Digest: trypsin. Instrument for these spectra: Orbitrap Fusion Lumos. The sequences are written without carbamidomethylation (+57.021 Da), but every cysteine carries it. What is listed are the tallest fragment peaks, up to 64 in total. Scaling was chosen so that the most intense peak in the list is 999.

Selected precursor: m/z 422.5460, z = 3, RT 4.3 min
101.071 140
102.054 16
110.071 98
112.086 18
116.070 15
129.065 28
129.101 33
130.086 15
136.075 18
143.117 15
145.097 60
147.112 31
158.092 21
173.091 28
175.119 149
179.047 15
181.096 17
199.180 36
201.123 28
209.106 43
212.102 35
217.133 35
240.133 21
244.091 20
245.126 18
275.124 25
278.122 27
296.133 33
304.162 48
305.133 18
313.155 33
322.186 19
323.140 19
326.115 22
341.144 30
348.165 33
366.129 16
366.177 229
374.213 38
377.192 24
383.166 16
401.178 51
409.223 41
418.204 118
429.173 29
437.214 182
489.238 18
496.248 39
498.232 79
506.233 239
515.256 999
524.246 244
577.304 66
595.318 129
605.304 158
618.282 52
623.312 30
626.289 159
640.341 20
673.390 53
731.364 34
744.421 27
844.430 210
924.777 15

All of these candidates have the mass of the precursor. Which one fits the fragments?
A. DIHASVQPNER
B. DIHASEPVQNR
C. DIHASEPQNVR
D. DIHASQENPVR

Answer: A
Matched b and y ions: 8 for A, 5 for B, 4 for C and 4 for D.

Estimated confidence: firm
Ions assigned: 515.26 y4, 524.25 b5, 506.23 b5-H2O, 366.18 b3, 437.21 b4, 626.29 y5-NH3, 605.30 b6-H2O, 175.12 y1, 101.07 imm Q, 595.32 a6, 418.20 y3, 110.07 imm H, 498.23 y4-NH3, 401.18 y3-NH3, 304.16 y2, 496.25 a5, 212.10 internal-PN, 348.17 b3-H2O, 296.13 internal-HAS, 313.16 y5-H2O^2, 341.14 internal-PNE, 623.31 b6, 201.12 a2, 278.12 internal-HAS-H2O, 158.09 y1-NH3, 244.09 internal-NE, 322.19 internal-IHA, 112.09 imm R-NH3, 102.05 imm E